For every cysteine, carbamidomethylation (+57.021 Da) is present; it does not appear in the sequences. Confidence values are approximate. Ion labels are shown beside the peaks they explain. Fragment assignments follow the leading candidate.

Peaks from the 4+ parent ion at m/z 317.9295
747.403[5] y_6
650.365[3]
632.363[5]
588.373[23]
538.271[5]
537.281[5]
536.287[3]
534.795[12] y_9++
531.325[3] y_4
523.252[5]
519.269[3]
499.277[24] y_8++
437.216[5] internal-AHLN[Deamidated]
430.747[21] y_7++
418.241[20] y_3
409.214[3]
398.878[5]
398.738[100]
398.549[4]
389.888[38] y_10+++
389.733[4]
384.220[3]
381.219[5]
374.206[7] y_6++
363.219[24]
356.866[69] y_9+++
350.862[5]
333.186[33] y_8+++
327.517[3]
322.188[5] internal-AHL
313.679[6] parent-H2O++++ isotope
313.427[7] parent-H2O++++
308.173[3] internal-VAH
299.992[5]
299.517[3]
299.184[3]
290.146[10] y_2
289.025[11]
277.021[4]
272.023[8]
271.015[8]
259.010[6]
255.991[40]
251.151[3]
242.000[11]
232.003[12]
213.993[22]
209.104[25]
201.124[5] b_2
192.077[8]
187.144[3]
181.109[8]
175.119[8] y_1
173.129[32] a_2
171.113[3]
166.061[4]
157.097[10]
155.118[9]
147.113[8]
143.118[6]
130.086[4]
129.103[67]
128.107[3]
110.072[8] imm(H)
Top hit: TVAHLN[Deamidated]TLKDR
Estimated probability: 99%
Monoisotopic mass: 1267.6884 Da
Mass error: +0.3 ppm
Share of listed intensity explained: 39%
Backbone bonds with an ion: 9 of 10
Taxon: Homo sapiens
Neutral mass: 1267.689 Da

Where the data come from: Source organism: Homo sapiens. The protein sample was treated with trypsin for digestion. Peptides were fragmented with HCD.